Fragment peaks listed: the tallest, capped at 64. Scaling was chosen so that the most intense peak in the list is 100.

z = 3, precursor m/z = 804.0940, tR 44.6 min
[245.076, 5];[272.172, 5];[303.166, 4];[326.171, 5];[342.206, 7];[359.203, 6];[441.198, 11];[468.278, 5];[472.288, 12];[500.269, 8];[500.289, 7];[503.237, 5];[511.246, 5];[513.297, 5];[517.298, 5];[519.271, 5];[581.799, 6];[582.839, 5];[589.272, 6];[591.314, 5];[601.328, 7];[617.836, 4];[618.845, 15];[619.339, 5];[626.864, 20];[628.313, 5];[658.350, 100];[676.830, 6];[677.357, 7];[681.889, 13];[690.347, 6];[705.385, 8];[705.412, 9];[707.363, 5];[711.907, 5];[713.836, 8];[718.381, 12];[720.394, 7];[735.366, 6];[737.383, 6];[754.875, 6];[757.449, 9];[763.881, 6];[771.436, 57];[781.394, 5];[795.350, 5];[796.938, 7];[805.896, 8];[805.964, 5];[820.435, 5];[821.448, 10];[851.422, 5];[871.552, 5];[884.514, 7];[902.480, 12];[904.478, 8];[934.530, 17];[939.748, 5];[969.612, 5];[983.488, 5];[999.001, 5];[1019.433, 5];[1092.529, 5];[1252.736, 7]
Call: IINHLETLLDGC[+57.0215]FLLGELSPR
How sure: 0.99
Not ruled out: none close
Calculated mass: 2409.2726 Da
Precursor mass error: -5.2 ppm
Matched intensity: 43%
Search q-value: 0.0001
Identified fragments:
272.172  y2 +PR
359.203  y3 +S
472.288  y4 +L
601.328  y5 +E
658.350  y6 +G
771.436  y7 +L
884.514  y8 +L
720.394  b6
821.448  b7 +T
934.530  b8 +L
690.347  b12^2
763.881  b13^2 +F
820.435  b14^2 +L
754.875  b13-H2O^2

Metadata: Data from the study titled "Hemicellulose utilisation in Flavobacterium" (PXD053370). Species sampled: Flavobacterium sp. F52. Digest: trypsin. Analysis was carried out on Orbitrap Fusion.